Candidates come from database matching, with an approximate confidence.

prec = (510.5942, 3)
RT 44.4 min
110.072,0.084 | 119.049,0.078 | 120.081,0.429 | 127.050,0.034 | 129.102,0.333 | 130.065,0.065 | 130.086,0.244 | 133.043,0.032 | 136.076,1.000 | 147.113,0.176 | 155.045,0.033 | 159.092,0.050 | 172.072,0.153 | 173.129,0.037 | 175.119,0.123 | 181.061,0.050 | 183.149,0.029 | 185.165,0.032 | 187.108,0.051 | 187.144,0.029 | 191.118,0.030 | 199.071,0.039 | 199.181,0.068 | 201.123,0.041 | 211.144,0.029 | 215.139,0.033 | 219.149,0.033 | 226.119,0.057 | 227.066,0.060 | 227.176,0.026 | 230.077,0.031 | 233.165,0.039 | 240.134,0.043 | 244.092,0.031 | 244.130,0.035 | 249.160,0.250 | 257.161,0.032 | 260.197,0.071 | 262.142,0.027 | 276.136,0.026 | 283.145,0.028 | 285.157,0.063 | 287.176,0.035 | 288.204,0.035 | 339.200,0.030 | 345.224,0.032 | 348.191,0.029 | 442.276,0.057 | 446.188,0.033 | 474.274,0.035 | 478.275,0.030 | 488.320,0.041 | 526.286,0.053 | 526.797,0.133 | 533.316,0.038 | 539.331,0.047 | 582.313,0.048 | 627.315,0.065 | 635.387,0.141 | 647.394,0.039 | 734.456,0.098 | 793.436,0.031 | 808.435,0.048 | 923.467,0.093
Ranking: {"YLSDKDFQC[+57.0215]LIK": 0.99}
Modified residues: carbamidomethylation on C9
Chemical formula: C69H108N16O21S
Theoretical neutral mass: 1528.7596 Da
Error: +0.8 ppm
Share of listed intensity explained: 58%
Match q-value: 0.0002
Source protein: PX domain-containing protein kinase-like protein (PXK, Q7Z7A4)
Position in protein: 188-199
Observed mass: 1528.761 Da
Order not fixed by the main ion series: Y1-L2, S3-D4, F7-Q8
Fragment matches: 120.081 = immonium F | 129.102 = y1-H2O | 130.086 = y1-NH3 | 133.043 = immonium C(cam) | 136.076 = immonium Y | 147.113 = y1 | 173.129 = int. LS-CO | 187.144 = y3++ | 199.181 = int. LI-CO | 201.123 = int. LS | 227.176 = int. LI | 244.130 = int. DK | 249.160 = a2 | 260.197 = y2 | 276.136 = int. FQ | 446.188 = int. SDKD | 526.286 = y8++ | 533.316 = y4 | 627.315 = y10++ | 808.435 = y6 | 923.467 = y7

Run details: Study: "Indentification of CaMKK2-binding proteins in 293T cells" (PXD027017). Taxonomy: Homo sapiens. Experimental condition: strain: HEK293T; material: cells; genotype: overexpression of Flag-CaMKK2; treatment: pull-down with bait Flag-CaMKK2; extract: anti-Flag immunoprecipitate. Peptides were generated by digestion with trypsin. For these measurements the instrument was Q Exactive and fragmentation was done by HCD.